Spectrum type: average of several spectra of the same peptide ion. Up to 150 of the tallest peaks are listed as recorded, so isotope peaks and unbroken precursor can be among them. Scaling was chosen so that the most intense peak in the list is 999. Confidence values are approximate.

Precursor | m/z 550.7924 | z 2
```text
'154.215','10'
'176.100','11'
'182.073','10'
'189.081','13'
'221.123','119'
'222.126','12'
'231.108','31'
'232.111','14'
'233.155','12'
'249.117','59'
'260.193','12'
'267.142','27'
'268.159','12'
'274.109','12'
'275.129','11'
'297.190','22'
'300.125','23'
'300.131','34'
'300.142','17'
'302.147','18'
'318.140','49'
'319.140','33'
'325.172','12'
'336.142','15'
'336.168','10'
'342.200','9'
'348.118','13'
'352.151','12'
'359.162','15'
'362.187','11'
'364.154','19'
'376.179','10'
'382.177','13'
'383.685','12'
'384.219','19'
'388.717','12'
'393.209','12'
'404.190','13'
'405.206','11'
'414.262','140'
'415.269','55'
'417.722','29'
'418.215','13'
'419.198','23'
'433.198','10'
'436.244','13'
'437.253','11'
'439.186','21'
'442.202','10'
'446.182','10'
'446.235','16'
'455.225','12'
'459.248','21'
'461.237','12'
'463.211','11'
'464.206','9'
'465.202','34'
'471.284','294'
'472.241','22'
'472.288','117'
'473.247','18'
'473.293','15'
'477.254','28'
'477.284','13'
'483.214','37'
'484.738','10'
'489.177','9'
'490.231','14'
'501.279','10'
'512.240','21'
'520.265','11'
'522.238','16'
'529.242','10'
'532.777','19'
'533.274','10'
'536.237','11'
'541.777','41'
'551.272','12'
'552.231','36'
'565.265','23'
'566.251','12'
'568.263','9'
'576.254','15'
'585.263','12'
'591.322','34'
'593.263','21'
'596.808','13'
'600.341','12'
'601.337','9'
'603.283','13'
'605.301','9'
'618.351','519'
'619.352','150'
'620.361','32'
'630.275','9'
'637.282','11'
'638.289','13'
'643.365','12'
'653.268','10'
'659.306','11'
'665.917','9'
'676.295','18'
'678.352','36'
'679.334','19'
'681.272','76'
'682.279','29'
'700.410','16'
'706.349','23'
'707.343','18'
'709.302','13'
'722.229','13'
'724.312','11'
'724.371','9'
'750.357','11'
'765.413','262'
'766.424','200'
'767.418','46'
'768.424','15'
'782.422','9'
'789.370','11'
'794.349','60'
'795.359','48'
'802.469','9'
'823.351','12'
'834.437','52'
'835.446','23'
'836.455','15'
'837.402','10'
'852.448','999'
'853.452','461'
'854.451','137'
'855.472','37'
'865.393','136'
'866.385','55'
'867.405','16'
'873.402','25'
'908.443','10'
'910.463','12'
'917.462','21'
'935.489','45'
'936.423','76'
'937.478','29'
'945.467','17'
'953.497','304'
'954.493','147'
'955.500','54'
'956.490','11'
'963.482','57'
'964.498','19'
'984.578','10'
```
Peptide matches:
#1 FTSFFGPGIK [99%]
Modifications: none; Elemental formula: C55H77N11O13; Intensity explained: 71%; Residues whose order the peaks leave open: P7-G8, I9-K10
Annotation:
260.193	y2 +IK
414.262	y4 +PG
471.284	y5 +G
618.351	y6 +F
765.413	y7 +F
852.448	y8 +S
953.497	y9 +T
477.254	y9++
249.117	b2 +FT
336.142	b3 +S
483.214	b4 +F
630.275	b5 +F
601.337	y6-NH3
834.437	y8-H2O
417.722	y8-H2O++
418.215	y8-NH3++
935.489	y9-H2O
231.108	b2-H2O
318.140	b3-H2O
465.202	b4-H2O
823.351	b8-H2O
936.423	b9-H2O
221.123	a2
455.225	a4
541.777	precursor-H2O++
189.081	int TS
268.159	int PGI
302.147	int FGP
359.162	int FGPG
439.186	int SFFG
222.126	a2 M+1
415.269	y4 M+1
472.288	y5 M+1
473.293	y5 M+2
619.352	y6 M+1
620.361	y6 M+2
766.424	y7 M+1
767.418	y7 M+2
768.424	y7 M+3
835.446	y8-H2O M+1
836.455	y8-H2O M+2
853.452	y8 M+1
854.451	y8 M+2
954.493	y9 M+1
955.500	y9 M+2
956.490	y9 M+3

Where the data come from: The sample material stems from Zea mays. MS/MS fragmentation: CID.